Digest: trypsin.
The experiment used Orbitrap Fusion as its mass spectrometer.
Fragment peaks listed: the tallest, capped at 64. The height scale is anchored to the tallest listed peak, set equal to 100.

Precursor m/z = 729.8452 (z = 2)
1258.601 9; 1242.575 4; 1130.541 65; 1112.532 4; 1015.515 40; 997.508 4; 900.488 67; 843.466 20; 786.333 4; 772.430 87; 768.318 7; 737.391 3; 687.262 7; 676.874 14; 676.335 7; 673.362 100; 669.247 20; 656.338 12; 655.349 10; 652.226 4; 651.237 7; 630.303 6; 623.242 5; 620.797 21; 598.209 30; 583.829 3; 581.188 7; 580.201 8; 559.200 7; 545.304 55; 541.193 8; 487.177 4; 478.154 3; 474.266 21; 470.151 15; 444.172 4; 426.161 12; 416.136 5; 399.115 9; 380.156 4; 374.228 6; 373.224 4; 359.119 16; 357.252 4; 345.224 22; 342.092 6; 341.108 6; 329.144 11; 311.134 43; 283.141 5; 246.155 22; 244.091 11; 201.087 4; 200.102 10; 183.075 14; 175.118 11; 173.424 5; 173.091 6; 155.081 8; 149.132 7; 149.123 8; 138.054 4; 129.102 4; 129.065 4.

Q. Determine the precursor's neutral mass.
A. In daltons, 1457.676, from (m/z − 1.00728) × 2.

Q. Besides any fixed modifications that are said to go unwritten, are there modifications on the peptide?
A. No modifications to list.

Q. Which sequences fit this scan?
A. EAQDDGAVQAEVAR (99%)

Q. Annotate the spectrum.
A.
m/z 175.12: y1+ +R
m/z 246.16: y2+ +A
m/z 345.22: y3+ +V
m/z 474.27: y4+ +E
m/z 545.30: y5+ +A
m/z 673.36: y6+ +Q
m/z 772.43: y7+ +V
m/z 843.47: y8+ +A
m/z 900.49: y9+ +G
m/z 1015.52: y10+ +D
m/z 1130.54: y11+ +D
m/z 1258.60: y12+ +Q
m/z 201.09: b2+ +EA
m/z 329.14: b3+ +Q
m/z 444.17: b4+ +D
m/z 559.20: b5+ +D
m/z 687.26: b7+ +GA
m/z 786.33: b8+ +V
m/z 655.35: y6-H2O+
m/z 656.34: y6-NH3+
m/z 997.51: y10-H2O+
m/z 1112.53: y11-H2O+
m/z 620.80: y12-H2O++
m/z 183.08: b2-H2O+
m/z 311.13: b3-H2O+
m/z 426.16: b4-H2O+
m/z 541.19: b5-H2O+
m/z 598.21: b6-H2O+
m/z 669.25: b7-H2O+
m/z 768.32: b8-H2O+
m/z 173.09: a2+
m/z 129.07: int GA
m/z 200.10: int AQ
m/z 244.09: int QD
m/z 359.12: int QDD

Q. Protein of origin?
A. Phosphoglucosamine mutase (glmM, A0A3E2VRT0, Enterocloster citroniae), residues 385 to 398.

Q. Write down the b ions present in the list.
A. b2, b3, b4, b5, b7 and b8.

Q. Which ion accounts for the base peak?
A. The ion observed at m/z 673.362 is y6+. It represents the last 6 residues (QAEVAR), charge 1+.